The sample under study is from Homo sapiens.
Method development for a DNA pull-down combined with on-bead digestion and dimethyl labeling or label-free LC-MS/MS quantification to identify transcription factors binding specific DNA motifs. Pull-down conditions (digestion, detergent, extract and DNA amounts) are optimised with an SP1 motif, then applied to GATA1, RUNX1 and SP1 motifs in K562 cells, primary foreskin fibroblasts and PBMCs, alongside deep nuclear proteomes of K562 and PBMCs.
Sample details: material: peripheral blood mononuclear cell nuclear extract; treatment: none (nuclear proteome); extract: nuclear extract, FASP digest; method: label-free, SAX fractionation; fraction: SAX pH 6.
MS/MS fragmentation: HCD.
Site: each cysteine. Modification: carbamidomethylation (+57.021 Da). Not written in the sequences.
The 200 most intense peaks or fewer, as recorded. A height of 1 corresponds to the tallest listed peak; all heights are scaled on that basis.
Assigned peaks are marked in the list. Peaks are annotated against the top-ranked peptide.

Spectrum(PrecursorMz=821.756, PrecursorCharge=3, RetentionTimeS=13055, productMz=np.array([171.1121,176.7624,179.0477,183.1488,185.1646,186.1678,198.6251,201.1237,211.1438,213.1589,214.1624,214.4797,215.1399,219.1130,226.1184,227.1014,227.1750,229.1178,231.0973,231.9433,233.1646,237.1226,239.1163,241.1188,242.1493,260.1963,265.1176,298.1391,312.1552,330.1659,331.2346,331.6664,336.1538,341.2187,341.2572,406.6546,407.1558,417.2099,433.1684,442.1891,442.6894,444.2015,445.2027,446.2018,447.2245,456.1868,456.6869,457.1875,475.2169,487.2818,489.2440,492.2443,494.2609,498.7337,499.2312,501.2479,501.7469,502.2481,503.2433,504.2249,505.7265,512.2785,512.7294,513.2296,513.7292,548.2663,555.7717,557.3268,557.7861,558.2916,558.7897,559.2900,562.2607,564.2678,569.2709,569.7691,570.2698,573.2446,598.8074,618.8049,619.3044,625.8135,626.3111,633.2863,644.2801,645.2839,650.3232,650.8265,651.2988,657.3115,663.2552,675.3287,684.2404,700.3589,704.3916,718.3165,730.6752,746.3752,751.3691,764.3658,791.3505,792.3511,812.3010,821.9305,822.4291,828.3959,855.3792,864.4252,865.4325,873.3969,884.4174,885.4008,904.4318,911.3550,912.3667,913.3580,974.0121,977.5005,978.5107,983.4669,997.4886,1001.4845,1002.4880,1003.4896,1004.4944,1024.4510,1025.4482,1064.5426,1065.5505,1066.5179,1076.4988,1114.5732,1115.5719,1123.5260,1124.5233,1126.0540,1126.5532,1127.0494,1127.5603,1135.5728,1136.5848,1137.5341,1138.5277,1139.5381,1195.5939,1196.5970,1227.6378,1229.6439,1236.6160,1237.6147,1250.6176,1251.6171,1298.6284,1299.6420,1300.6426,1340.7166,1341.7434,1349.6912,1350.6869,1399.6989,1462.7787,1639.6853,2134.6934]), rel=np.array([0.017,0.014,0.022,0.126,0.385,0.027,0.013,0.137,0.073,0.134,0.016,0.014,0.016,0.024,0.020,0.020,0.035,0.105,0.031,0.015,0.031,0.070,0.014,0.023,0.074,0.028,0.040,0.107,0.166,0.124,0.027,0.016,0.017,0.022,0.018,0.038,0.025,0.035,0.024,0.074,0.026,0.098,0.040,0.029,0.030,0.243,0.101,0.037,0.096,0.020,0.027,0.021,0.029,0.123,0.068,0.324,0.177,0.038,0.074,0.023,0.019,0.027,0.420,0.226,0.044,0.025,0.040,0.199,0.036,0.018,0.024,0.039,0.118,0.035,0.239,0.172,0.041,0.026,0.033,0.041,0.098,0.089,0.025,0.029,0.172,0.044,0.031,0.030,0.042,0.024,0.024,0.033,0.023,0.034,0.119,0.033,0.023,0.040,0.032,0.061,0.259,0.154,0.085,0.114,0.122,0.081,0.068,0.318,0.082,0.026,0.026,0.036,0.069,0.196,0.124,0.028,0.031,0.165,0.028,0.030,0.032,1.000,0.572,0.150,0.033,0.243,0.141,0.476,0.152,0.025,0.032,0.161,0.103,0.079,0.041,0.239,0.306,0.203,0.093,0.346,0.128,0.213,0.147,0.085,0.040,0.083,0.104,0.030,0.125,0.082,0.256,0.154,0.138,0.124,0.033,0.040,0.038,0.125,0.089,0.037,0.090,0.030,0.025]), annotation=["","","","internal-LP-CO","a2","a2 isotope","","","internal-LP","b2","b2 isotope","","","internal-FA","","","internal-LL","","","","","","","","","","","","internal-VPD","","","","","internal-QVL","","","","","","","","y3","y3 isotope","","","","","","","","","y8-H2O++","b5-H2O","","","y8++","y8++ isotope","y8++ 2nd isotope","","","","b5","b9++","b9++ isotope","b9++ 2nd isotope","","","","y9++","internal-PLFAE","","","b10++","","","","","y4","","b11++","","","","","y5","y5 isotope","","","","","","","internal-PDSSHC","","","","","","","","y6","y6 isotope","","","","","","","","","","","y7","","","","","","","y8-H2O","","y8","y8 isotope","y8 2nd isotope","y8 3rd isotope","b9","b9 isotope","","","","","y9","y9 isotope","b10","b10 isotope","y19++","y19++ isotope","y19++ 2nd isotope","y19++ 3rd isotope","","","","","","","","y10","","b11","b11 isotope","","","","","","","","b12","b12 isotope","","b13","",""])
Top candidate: LVPDSSHCQVLLLPLFAECHK
Certainty: 0.99
Chemical formula: C110H175N29O31S2
Matched intensity: 48%
Bond coverage: 12 of 20
Protein's organism: Homo sapiens
Neutral mass: 2462.246 Da
Stretches of unproven order: L1-V2, P3-S5, S6-Q9, C19-K21